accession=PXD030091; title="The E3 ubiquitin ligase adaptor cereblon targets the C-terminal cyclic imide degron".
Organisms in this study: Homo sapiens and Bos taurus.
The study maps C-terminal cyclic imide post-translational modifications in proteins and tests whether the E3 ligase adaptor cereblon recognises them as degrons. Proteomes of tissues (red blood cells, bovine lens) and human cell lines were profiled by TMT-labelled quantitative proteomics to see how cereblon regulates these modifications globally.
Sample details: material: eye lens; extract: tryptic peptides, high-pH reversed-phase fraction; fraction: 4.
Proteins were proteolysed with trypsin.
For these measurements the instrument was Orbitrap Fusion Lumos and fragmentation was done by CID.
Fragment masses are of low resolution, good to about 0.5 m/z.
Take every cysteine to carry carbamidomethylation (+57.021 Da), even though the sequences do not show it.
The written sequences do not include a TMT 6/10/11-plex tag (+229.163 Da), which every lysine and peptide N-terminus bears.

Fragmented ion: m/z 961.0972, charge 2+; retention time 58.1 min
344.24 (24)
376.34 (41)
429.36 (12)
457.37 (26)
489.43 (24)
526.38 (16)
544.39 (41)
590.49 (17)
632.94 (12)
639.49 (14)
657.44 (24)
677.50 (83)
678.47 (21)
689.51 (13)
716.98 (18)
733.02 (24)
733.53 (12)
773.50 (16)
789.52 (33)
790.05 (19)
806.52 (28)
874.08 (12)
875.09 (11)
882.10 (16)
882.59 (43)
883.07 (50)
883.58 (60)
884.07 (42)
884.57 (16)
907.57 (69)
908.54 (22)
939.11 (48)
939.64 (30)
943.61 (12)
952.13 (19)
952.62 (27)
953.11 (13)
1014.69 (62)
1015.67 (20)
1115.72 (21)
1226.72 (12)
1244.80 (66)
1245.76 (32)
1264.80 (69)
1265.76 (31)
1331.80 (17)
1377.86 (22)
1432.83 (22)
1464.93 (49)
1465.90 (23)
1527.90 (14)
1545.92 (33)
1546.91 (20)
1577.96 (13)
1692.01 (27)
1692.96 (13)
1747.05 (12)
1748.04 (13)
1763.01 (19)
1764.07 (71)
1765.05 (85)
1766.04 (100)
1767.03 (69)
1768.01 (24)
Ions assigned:
ion	m/z
y1	376.34
y2	489.43
y3	590.49
y4	677.50
y5	806.52
y6	907.57
y7	1264.80
y7^2+	632.94
y8	1377.86
y8^2+	689.51
y9	1464.93
y9^2+	733.02
y10	1577.96
b1	344.24
b2	457.37
b3	544.39
b4	657.44
b5	1014.69
b6	1115.72
b7	1244.80
b8	1331.80
b9	1432.83
b9^2+	716.98
b10	1545.92
b10^2+	773.50
b3-18	526.38
b4-18	639.49
b7-18	1226.72
b10-18	1527.90
a2	429.36
y10^2+ or y5-17	789.52
p-18^2+	952.13
y4 iso1	678.47
y6 iso1	908.54
b5 iso1	1015.67
b7 iso1	1245.76
y7 iso1	1265.76
y9 iso1	1465.90
b10 iso1	1546.91
First choice: NLSIKTESTLK
ID confidence: very strong
Molecular formula: C77[13C]12H156N17[15N]3O25
Mass error: -3.4 ppm
Intensity explained: 57%
Source protein: Fatty acid-binding protein 5 (FABP5, P55052)
Location: 51-61
Neutral mass: 1920.180 Da
Order taken from the database: none